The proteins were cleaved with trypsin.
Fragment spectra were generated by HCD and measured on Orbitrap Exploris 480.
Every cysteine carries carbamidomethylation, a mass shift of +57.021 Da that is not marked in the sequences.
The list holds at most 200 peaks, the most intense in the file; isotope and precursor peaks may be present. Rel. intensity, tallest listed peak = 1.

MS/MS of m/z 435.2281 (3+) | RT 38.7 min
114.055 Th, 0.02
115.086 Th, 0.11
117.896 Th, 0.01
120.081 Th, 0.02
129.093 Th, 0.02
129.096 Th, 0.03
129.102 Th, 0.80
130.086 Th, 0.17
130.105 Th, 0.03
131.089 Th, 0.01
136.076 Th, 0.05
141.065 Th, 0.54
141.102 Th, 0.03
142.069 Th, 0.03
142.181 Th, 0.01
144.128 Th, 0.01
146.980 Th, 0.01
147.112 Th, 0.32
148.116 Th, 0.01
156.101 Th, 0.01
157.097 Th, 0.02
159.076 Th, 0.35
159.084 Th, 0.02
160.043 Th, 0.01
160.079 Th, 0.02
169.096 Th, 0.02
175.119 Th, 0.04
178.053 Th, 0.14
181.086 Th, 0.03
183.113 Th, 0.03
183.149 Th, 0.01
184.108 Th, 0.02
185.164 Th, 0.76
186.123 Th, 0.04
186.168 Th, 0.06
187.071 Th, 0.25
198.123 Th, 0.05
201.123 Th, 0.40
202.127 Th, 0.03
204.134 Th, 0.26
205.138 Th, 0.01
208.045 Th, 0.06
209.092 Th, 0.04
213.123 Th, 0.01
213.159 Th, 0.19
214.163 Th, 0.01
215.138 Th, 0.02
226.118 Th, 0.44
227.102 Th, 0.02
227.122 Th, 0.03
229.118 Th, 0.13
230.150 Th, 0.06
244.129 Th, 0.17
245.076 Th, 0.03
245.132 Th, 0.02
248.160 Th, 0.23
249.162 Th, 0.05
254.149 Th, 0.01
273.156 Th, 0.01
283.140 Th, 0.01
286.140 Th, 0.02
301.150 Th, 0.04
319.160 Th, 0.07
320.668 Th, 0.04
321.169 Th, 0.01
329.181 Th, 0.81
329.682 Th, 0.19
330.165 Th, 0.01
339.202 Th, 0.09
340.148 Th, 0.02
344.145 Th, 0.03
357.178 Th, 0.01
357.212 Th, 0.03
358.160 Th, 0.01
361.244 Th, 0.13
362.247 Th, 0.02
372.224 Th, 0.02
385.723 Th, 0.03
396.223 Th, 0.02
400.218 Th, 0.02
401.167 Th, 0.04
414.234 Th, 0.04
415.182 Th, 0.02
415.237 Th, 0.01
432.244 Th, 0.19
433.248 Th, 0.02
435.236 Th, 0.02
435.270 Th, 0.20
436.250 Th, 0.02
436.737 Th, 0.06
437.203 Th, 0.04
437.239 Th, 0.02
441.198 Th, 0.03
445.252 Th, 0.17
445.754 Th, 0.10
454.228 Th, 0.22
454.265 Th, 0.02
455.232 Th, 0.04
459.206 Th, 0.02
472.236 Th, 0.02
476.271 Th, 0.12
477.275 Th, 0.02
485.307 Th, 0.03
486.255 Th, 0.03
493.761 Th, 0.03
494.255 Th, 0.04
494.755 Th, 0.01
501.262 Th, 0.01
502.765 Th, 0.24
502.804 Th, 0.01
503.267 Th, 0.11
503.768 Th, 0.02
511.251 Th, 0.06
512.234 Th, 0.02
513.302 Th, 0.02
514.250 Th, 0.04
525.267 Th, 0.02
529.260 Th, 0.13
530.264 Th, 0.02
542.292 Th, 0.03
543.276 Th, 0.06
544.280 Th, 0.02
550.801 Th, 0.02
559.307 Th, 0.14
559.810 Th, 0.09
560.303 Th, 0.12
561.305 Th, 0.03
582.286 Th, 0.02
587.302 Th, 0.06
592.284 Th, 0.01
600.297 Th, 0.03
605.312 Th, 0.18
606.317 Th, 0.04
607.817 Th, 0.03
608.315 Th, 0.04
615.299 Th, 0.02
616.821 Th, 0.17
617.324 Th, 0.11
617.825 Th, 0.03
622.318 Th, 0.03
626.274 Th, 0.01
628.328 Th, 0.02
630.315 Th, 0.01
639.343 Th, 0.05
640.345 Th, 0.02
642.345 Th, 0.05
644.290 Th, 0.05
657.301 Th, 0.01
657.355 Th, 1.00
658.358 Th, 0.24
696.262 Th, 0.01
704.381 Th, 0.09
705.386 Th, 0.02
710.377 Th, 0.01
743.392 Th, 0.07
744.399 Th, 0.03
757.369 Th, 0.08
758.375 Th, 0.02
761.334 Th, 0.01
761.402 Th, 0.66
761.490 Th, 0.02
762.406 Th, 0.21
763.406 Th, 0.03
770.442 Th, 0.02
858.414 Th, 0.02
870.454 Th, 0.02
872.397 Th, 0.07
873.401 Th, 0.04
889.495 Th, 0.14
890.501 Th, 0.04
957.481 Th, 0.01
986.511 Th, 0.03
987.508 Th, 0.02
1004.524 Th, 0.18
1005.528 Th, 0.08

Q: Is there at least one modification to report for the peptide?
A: No, there is none to report.

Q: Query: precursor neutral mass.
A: 1302.662 Da, from (m/z − 1.00728) × 3.

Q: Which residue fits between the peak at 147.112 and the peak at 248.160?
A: The gap amounts to 101.048; the matching residue is threonine (T) at residue mass 101.048.

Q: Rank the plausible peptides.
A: ADIDKGVEDLTK (almost certain, 99%)

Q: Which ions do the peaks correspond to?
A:
y1-H2O 129.102
y7 761.402
a2 159.076
y1 147.112
b2 187.071
y9^2 502.765
y2 248.160
y7 isotope 762.406
y5 605.312
y9 1004.524
y8^2 445.252
y11^2 616.821
y1-NH3 130.086
y10^2 559.307
y8 889.495
y3 361.244
y4 476.271
y11^2 isotope 617.324
y9^2 isotope 503.267
y8^2 isotope 445.754
y6 704.381
y10^2 isotope 559.810
y9 isotope 1005.528
y7-H2O 743.392
b5 543.276
y2-H2O 230.150
y5-H2O 587.302
y2 isotope 249.162
y8 isotope 890.501
int. IDKG 414.234
int. DKG 301.150
y9-NH3^2 494.255
y11-H2O^2 isotope 608.315
y5 isotope 606.317
int. GVED 401.167
y7 2nd isotope 763.406
y11^2 2nd isotope 617.825
y7-H2O isotope 744.399
y1-H2O isotope 130.105
b6 600.297
int. IDK 357.212
y11-H2O^2 607.817
int. DID 344.145
y9-H2O^2 493.761
y9-H2O 986.511
y6 isotope 705.386
int. GVE 286.140
b6-H2O 582.286
y3 isotope 362.247
y9-H2O isotope 987.508
y4 isotope 477.275
a2 isotope 160.079
y9^2 2nd isotope 503.768
int. EDL-H2O 340.148
int. DKGV 400.218
int. DIDK 472.236
int. EDLT 459.206
b5 isotope 544.280
b5-H2O 525.267
b4 415.182
y9-NH3^2 isotope 494.755
int. EDL 358.160
y1 isotope 148.116
y1-NH3 isotope 131.089
int. DLT 330.165
int. IDKG isotope 415.237

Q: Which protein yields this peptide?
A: (rape) hypothetical protein (DARMORV10_A01P12370.1, A0A816XP47, Brassica napus), residues 234 to 245; number of other genes with the same peptide: 5.

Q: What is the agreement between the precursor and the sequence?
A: With a calculated m/z of 435.2295, the error comes to -3.2 ppm.